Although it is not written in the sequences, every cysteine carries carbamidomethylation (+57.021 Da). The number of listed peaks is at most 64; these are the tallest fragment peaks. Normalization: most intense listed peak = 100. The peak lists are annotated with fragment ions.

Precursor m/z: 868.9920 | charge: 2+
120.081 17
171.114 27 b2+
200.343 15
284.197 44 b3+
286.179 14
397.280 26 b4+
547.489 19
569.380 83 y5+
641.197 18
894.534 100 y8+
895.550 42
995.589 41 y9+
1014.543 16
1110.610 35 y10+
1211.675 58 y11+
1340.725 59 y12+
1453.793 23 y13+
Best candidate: VAILETDTPIDPILAR [high]
Molecular formula: C78H133N19O25; Bonds covered: 8 of 15; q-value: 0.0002; Protein: DNA, SC011 (AO090011000307, Q2U0U0); Protein positions: 7-22; Species: Aspergillus oryzae; Measured neutral mass: 1735.969 Da; Stretches of unproven order: V1-A2, P9-D11, P12-R16

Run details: Organisms in this study: Lathyrus oleraceus and Aspergillus oryzae RIB40. The sample: material: aqueous extract of colonized pea; time: 7 days; medium: whole yellow pea (solid-state fermentation). Digest: trypsin. What were the spectra measured on? Orbitrap Exploris 480.